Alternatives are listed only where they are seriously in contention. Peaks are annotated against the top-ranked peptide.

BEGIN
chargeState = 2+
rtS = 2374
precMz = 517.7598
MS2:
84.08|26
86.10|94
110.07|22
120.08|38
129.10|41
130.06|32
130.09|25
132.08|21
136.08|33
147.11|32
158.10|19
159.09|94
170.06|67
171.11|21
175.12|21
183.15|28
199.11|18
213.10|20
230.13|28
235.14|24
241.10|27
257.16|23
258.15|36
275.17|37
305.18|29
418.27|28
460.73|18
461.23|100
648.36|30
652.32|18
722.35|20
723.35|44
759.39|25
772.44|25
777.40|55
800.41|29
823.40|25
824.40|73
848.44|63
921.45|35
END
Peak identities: 147.11 y1 +K; 305.18 y3 +GT; 418.27 y4 +L; 648.36 y6 +TE; 777.40 y7 +E; 848.44 y8 +A; 129.10 y1-H2O; 130.09 y1-NH3; 759.39 y7-H2O; 230.13 a2; 84.08 imm K-NH3; 86.10 imm L/I; 159.09 imm W
Sequence: WAETELGTK
Assignment confidence: firm
Modifications: none; Chemical formula: C46H71N11O16; Error: -2.9 ppm; Intensity explained: 39%; Bonds covered: 6 of 8; Neutral mass: 1033.505 Da; Residues whose order the peaks leave open: T4-E5, G7-T8

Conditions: The sample analysed here came from Arabidopsis thaliana. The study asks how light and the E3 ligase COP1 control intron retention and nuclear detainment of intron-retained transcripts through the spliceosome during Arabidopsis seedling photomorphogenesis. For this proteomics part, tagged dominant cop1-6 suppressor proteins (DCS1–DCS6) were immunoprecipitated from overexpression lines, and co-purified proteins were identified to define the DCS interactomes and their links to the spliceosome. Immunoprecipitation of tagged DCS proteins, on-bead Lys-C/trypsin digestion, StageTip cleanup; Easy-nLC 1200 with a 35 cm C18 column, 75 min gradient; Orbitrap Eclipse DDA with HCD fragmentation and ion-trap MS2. The sample: genotype: DCS2 overexpression (YFP tag); treatment: immunoprecipitation bait DCS2 (YFP tag). Cleavage enzyme: trypsin. The fragments were produced by HCD.